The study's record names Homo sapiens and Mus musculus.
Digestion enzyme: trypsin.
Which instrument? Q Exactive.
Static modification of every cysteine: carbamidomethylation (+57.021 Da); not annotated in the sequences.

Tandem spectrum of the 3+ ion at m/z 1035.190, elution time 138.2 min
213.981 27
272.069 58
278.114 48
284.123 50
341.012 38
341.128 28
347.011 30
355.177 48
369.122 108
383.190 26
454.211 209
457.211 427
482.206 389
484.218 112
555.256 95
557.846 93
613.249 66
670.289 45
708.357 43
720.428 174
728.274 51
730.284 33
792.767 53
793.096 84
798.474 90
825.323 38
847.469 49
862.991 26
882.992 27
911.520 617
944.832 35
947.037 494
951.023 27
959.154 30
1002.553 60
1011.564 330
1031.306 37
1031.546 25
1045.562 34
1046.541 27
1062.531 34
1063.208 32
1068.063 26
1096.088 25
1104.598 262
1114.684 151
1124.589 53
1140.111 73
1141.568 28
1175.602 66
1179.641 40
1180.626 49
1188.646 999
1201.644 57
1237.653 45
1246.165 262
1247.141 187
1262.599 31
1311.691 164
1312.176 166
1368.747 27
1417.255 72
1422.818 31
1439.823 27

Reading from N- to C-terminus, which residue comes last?
K = lysine.

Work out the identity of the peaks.
1114.684 = y10+, 557.846 = y10++, 720.428 = y13++, 798.474 = y15++, 862.991 = y16++, 911.520 = y17++, 947.037 = y18++, 1011.564 = y19++, 1104.598 = y20++, 1140.111 = y21++, 1188.646 = y22++, 1246.165 = y23++, 1311.691 = y24++, 944.832 = y26+++, 272.069 = b2+, 369.122 = b3+, 482.206 = b4+, 613.249 = b5+, 728.274 = b6+, 825.323 = b7+, 1422.818 = y13-NH3+, 1002.553 = y19-H2O++, 1096.088 = y20-NH3++, 1179.641 = y22-H2O++, 1237.653 = y23-NH3++, 341.128 = a3+, 454.211 = a4+, 284.123 = internal DPA, 355.177 = internal PAW, 383.190 = internal PEGV, 457.211 = internal PIMD, 484.218 = internal PAWE, 555.256 = internal PAWEA

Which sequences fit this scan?
[Gln->pyro-Glu]-QCPIMDPAWEAPEGVPIDAIIFGGRRPK 0.99